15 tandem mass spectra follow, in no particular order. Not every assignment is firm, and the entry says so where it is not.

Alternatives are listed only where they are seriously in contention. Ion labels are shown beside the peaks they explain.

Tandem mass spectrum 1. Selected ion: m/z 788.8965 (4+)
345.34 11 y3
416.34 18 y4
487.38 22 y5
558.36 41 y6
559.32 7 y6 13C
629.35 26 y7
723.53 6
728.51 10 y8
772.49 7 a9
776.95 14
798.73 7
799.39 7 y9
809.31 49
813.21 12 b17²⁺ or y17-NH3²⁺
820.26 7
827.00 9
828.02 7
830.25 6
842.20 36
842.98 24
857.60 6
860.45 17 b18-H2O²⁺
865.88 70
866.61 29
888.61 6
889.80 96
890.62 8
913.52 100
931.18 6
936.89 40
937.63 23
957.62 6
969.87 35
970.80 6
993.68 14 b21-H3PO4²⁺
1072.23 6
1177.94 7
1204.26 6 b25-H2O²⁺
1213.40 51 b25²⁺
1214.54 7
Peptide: GAGPLGHIPASNS(ph)ASNLLM(ox)AQQAAAVAAAAVAR
Est. probability: 0.35
Other candidates: GAGPLGHIPAS(ph)NSASNLLM(ox)AQQAAAVAAAAVAR, 0.30; GAGPLGHIPASNSAS(ph)NLLM(ox)AQQAAAVAAAAVAR, 0.25
Same sequence; the site is what is uncertain.
Neutral mass: 3151.557 Da

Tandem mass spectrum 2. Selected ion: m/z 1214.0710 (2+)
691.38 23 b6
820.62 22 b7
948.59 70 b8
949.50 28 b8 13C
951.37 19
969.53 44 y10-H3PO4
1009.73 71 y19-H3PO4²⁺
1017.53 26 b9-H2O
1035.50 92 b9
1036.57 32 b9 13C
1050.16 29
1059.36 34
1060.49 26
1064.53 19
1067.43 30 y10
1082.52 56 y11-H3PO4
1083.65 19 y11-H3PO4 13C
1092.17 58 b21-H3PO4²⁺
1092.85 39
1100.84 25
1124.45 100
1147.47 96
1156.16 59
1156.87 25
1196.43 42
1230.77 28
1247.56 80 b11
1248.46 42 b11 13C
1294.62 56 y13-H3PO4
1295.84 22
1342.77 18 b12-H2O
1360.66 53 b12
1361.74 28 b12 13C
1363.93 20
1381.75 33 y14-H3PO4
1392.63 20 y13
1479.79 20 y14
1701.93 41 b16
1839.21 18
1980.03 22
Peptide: VLVHIEEQSPDIGQGVHGM(ox)GT(ph)K
Est. probability: 0.99
Other candidates: none
Explained intensity: 61%
Neutral mass: 2426.127 Da

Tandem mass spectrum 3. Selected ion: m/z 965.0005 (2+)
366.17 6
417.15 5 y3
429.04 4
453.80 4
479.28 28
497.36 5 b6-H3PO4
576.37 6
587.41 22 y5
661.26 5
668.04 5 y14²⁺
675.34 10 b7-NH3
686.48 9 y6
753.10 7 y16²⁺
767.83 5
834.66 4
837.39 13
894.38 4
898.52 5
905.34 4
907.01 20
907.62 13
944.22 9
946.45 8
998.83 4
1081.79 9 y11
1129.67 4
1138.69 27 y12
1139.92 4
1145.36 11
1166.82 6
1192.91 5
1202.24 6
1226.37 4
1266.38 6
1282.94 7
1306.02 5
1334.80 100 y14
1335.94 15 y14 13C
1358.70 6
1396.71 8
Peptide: S(ph)SVAGLPVGPGAAVVGLQNR
Est. probability: 0.65
Other candidates: SS(ph)VAGLPVGPGAAVVGLQNR, 0.25
Same sequence; the site is what is uncertain.
Neutral mass: 1927.986 Da

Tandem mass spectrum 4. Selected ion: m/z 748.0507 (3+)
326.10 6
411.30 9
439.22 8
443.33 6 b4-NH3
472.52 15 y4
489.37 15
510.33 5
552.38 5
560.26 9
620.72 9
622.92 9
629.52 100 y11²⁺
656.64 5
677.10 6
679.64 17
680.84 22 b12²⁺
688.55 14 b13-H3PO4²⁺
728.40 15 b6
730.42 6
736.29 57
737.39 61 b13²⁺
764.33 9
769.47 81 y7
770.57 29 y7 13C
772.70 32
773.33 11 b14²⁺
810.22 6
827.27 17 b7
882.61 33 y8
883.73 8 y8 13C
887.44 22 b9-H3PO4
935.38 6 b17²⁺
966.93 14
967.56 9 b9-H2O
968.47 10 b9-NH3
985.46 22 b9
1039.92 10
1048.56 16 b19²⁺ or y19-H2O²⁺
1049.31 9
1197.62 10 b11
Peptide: QLAFS(ph)TVGTPDYIAPEVLLK
Est. probability: 0.75
Other candidates: QLAFST(ph)VGTPDYIAPEVLLK, 0.15
Same sequence; the site is what is uncertain.
Neutral mass: 2241.130 Da

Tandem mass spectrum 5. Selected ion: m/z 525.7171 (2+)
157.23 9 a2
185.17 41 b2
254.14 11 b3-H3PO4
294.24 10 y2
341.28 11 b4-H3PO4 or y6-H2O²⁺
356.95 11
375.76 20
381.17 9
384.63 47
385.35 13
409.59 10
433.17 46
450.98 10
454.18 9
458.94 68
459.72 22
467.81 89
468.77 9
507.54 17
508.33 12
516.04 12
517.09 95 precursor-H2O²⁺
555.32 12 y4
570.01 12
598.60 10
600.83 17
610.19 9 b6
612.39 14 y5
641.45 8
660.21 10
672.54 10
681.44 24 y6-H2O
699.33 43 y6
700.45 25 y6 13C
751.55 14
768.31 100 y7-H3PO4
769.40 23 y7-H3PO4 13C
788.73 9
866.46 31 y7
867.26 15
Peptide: SPS(ph)SGNFFK
Est. probability: 0.90
Other candidates: SPSS(ph)GNFFK, 0.10
Same sequence; the site is what is uncertain.
Explained intensity: 47%
Neutral mass: 1049.420 Da

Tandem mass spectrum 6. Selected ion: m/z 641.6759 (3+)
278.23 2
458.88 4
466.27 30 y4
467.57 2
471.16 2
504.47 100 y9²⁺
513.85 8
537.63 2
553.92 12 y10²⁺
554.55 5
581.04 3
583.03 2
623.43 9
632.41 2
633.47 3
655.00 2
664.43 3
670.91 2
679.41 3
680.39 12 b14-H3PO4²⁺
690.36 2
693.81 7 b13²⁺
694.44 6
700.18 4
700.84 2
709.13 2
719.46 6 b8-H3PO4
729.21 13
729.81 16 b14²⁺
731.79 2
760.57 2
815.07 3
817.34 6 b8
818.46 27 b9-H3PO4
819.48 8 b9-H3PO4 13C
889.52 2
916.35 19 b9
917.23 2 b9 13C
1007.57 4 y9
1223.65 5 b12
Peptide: AGS(ph)PPTLLVPPLYAPPPR
Est. probability: 0.75
Other candidates: AGSPPT(ph)LLVPPLYAPPPR, 0.15
Same sequence; the site is what is uncertain.
Neutral mass: 1922.006 Da

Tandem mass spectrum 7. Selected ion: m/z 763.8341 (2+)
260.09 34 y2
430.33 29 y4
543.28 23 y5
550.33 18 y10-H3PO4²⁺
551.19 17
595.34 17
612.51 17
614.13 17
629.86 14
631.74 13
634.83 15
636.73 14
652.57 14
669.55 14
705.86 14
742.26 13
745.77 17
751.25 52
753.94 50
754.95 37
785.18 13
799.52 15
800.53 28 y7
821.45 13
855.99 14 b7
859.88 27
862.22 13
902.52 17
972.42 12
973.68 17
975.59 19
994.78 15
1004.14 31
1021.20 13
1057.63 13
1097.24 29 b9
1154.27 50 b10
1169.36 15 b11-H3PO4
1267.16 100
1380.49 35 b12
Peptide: (ac)-ASES(ph)DDEQLGLLK
Est. probability: 0.70
Other candidates: (ac)-AS(ph)ESDDEQLGLLK, 0.30
Same sequence; the site is what is uncertain.
Neutral mass: 1525.654 Da

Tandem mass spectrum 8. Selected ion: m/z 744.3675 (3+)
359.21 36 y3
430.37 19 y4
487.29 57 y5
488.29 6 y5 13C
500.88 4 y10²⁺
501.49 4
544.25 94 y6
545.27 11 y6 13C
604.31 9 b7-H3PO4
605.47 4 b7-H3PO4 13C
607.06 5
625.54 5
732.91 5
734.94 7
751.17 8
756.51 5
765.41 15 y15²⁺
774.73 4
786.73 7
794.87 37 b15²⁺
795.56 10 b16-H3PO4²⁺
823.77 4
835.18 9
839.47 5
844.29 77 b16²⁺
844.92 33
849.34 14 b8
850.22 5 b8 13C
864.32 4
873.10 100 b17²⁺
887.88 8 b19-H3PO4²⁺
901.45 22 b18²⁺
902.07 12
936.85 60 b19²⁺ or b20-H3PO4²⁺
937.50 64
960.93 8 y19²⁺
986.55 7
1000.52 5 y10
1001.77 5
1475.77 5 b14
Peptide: GSS(ph)PPPVFPVDAPFLVGGAPSR
Est. probability: 0.70
Other candidates: GS(ph)SPPPVFPVDAPFLVGGAPSR, 0.15
Same sequence; the site is what is uncertain.
Neutral mass: 2230.081 Da

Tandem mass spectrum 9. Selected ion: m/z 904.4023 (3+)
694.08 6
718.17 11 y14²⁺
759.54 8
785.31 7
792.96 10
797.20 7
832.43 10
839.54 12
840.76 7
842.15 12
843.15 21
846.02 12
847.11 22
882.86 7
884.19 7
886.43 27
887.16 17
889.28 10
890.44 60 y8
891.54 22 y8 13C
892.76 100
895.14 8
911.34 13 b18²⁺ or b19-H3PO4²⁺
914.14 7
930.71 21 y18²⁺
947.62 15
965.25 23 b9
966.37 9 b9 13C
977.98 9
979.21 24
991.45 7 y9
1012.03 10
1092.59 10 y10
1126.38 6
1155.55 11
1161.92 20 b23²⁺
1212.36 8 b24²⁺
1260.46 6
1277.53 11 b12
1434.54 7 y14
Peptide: EQEGPS(ph)GSLPTNGPSTTTPFANATNR
Est. probability: 0.65
Other candidates: EQEGPSGS(ph)LPTNGPSTTTPFANATNR, 0.20
Same sequence; the site is what is uncertain.
Neutral mass: 2710.185 Da

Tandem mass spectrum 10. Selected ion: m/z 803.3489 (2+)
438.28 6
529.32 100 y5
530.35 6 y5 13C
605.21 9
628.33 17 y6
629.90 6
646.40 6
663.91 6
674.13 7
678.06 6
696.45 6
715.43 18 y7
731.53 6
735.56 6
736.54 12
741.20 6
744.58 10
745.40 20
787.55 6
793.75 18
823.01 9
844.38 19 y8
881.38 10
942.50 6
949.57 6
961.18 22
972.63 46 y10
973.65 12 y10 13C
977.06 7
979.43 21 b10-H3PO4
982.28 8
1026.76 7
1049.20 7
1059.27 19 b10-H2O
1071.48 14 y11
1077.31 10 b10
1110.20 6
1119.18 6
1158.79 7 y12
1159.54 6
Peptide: LS(ph)S(ph)SVGAESVPASVR
Est. probability: 0.55
Other candidates: LS(ph)SS(ph)VGAESVPASVR, 0.30; LSS(ph)S(ph)VGAESVPASVR, 0.15
Same sequence; the site is what is uncertain.
Neutral mass: 1604.683 Da

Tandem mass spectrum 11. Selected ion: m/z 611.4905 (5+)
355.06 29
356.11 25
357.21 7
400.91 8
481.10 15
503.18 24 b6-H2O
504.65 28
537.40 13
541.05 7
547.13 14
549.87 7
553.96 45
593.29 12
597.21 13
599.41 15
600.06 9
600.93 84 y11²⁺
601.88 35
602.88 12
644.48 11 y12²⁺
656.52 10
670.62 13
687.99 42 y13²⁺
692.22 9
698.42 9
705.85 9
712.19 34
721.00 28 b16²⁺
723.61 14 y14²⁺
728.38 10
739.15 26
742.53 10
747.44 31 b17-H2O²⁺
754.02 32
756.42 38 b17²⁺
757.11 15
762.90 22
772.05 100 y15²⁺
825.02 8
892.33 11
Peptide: TPGAPPRS(ph)PAGTAAAGAPASSPEPSM(ox)RPGTGR
Est. probability: 0.70
Other candidates: TPGAPPRSPAGT(ph)AAAGAPASSPEPSM(ox)RPGTGR, 0.15; T(ph)PGAPPRSPAGTAAAGAPASSPEPSM(ox)RPGTGR, 0.05
Same sequence; the site is what is uncertain.
Neutral mass: 3052.416 Da

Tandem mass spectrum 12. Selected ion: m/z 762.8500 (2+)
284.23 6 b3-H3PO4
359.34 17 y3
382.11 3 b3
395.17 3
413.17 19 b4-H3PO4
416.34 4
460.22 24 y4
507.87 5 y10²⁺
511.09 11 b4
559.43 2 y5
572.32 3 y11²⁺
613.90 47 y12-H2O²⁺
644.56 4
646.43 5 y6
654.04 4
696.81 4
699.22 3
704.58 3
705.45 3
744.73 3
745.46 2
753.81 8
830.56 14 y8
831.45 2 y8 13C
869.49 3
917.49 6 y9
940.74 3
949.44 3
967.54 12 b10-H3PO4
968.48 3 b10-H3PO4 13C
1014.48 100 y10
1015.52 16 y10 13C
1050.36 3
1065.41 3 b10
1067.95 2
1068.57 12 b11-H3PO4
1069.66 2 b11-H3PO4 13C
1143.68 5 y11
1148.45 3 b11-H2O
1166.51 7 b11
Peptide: S(ph)LTEPSPSSVTPSR
Est. probability: 0.80
Other candidates: SLT(ph)EPSPSSVTPSR, 0.20
Same sequence; the site is what is uncertain.
Neutral mass: 1523.685 Da

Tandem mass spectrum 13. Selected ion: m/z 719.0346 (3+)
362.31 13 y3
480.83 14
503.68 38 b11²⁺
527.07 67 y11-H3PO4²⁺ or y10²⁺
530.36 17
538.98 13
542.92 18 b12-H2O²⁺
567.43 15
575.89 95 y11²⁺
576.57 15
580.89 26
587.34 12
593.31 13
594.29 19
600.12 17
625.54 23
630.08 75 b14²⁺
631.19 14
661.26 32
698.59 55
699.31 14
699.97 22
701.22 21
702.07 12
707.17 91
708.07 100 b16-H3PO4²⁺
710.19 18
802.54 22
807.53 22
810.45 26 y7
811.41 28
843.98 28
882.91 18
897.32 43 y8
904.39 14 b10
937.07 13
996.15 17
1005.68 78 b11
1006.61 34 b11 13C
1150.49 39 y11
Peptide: LGLPRPGAAATPGVSS(ph)PPSQSK
Est. probability: 0.75
Other candidates: LGLPRPGAAATPGVSSPPSQS(ph)K, 0.05
Same sequence; the site is what is uncertain.
Neutral mass: 2154.082 Da

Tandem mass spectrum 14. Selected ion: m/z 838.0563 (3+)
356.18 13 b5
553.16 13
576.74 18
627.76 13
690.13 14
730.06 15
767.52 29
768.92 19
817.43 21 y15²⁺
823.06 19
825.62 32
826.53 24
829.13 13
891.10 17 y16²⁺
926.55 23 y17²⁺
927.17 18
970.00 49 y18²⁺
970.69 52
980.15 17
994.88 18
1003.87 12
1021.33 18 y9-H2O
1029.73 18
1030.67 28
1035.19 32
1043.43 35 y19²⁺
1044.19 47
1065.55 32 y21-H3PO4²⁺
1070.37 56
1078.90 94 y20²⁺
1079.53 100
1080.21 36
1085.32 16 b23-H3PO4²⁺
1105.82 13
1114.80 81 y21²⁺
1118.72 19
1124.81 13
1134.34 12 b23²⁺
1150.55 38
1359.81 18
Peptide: AAAAAAM(ox)SAM(ox)ASLVSHS(ph)PSTLDLAR
Est. probability: 0.40
Other candidates: AAAAAAM(ox)SAM(ox)ASLVSHSPS(ph)TLDLAR, 0.20; AAAAAAM(ox)SAM(ox)ASLVSHSPST(ph)LDLAR, 0.15; AAAAAAM(ox)SAM(ox)ASLVS(ph)HSPSTLDLAR, 0.10
Same sequence; the site is what is uncertain.
Neutral mass: 2511.147 Da

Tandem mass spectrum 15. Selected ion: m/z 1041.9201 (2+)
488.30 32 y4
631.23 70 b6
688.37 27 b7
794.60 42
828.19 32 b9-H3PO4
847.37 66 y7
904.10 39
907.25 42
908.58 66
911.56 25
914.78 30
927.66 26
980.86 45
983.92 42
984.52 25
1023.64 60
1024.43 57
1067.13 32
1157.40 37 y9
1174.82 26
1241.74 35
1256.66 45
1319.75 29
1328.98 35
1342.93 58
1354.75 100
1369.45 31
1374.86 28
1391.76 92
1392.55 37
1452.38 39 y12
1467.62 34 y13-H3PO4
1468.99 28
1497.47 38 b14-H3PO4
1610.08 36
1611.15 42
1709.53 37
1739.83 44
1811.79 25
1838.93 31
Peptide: VAM(ox)EALGS(ph)AT(ph)ETEELEAR
Est. probability: 0.60
Other candidates: VAM(ox)EALGS(ph)ATET(ph)EELEAR, 0.30
Same sequence; the site is what is uncertain.
Neutral mass: 2081.826 Da

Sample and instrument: Proteins were subjected to digestion with trypsin. Instrument = LTQ Orbitrap. Expect fragment mass errors of up to 0.5 m/z.